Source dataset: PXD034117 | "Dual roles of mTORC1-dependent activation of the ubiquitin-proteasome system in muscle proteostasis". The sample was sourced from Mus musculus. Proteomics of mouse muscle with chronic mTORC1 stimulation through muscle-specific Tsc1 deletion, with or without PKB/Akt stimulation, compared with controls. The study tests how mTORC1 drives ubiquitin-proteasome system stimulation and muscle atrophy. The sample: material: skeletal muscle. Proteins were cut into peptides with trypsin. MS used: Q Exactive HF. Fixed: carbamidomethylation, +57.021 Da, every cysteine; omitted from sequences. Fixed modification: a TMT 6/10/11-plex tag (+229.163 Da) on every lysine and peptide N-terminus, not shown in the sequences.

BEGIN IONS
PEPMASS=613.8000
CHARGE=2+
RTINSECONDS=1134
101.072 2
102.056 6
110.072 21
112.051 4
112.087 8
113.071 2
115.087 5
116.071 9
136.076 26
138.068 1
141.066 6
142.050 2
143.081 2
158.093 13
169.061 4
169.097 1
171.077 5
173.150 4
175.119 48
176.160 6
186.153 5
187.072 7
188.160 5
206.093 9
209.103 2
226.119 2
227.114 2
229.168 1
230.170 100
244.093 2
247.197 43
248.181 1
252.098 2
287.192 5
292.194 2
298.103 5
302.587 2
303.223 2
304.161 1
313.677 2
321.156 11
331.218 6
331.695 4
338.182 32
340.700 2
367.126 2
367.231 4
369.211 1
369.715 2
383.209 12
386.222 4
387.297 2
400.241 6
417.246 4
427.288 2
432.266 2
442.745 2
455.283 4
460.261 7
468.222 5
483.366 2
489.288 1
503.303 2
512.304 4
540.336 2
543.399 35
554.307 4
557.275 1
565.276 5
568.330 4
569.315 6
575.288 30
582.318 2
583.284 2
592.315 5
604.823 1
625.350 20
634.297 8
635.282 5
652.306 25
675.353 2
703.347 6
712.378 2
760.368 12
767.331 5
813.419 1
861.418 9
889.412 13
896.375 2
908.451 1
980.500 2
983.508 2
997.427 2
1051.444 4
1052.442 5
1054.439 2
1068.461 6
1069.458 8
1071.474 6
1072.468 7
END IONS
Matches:
* TEDQGEYR	99%
Modifications: only the fixed ones; Elemental formula: C48[13C]4H80N13[15N]O20; Theoretical neutral mass: 1225.5778 Da; Precursor mass error: +6.2 ppm; Matched intensity: 51%; Protein match: Obscurin (Obscn, A2AAJ9); Measured neutral mass: 1225.585 Da; Order not shown by the fragments: none
Ion assignments:
imm Q: 101.072
imm E: 102.056
imm R-NH3: 112.087
imm Y: 136.076
y1-NH3: 158.093
y1: 175.119
intact tag: 230.170
a1: 303.223
y2-NH3: 321.156
b1: 331.218
y2: 338.182
a2: 432.266
b2: 460.261
b3-H2O: 557.275
b3: 575.288
y5-H2O: 634.297
y5-NH3: 635.282
y5: 652.306
a4: 675.353
b4: 703.347
b5: 760.368
y6: 767.331
a6: 861.418
b6: 889.412
y7: 896.375